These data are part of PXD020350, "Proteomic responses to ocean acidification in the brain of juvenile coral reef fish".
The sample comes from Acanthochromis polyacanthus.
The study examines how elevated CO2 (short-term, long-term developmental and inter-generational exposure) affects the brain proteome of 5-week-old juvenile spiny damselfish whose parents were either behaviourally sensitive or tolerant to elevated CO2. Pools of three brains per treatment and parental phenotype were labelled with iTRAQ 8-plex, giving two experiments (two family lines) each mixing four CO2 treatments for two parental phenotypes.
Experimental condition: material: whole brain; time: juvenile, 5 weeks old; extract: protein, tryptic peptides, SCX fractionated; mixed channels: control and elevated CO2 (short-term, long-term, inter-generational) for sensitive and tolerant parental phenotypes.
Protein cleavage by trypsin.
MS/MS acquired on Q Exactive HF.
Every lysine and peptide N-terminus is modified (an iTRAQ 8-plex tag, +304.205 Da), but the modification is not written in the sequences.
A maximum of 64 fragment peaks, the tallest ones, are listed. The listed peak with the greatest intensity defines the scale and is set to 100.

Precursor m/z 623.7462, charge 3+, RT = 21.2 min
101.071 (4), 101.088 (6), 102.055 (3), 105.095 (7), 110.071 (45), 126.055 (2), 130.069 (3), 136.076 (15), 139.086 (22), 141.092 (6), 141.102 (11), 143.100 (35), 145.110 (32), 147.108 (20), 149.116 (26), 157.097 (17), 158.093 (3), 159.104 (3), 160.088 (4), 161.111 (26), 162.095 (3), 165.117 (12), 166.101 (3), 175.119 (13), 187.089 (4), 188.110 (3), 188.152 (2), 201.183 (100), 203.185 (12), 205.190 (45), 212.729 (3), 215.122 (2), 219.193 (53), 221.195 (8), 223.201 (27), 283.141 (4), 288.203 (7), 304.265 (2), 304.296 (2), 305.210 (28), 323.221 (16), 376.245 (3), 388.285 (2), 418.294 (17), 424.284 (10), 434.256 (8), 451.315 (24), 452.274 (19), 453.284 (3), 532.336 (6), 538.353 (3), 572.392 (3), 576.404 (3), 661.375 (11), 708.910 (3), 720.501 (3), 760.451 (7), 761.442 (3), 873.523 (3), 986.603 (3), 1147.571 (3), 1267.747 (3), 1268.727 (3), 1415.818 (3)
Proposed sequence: LNEVIIKK
ID confidence: 0.90
Mods: only the fixed ones; Molecular formula: C65[13C]21H153N20[15N]3O21; Bonds covered: 7 of 7
Marked peaks:
mz,ion
102.055,immonium E
305.210,cleaved tag
418.294,b1
451.315,y1
532.336,b2
661.375,b3
760.451,b4
873.523,b5
986.603,b6